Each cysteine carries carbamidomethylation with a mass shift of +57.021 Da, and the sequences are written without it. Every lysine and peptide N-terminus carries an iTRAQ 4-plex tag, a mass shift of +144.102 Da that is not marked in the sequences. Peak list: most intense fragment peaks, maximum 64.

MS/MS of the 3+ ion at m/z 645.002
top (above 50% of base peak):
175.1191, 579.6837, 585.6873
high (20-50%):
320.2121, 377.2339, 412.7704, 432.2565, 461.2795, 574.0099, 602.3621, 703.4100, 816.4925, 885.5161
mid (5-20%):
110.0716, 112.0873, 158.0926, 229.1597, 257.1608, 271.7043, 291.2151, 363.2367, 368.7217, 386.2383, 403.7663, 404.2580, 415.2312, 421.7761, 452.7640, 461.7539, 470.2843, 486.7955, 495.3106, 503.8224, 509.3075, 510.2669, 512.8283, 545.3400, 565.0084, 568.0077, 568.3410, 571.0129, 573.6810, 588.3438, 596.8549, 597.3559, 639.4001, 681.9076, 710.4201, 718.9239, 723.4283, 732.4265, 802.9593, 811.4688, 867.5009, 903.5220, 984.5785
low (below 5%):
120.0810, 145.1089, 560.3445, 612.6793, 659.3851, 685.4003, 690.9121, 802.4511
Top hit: RRLS(+79.97)NVS(+79.97)LTGLGTVR
Chance of being right: 99%
Backbone bonds with an ion: 7 of 14; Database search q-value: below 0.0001; Measured neutral mass: 1931.984 Da; Order not fixed by the main ion series: R1-R2, L3-S7, G12-V14
Peak assignments:
* 112.0873 = imm R-NH3
* 145.1089 = tag ion
* 158.0926 = y1-NH3
* 175.1191 = y1
* 229.1597 = b2^2
* 257.1608 = y2-NH3
* 320.2121 = b4-H3PO4^2
* 377.2339 = b5-H3PO4^2
* 415.2312 = y4-NH3
* 432.2565 = y4
* 510.2669 = b7-H3PO4^2
* 545.3400 = y5
* 602.3621 = y6
* 685.4003 = y7-H2O
* 703.4100 = y7
* 816.4925 = y8
* 885.5161 = y9-H3PO4
* 984.5785 = y10-H3PO4

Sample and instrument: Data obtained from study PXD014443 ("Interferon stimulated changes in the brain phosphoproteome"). Organism: Mus musculus. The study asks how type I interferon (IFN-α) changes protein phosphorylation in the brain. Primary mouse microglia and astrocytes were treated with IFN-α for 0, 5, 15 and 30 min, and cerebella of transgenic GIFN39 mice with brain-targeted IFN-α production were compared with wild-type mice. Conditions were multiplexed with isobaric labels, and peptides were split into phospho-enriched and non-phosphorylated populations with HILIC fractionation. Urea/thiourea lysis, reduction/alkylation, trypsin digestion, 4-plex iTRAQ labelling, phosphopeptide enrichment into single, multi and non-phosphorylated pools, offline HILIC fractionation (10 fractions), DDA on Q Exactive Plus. Sample conditions: material: primary astrocytes; extract: singly phosphorylated peptides; fraction: 2. Enzymatic digestion was performed using trypsin.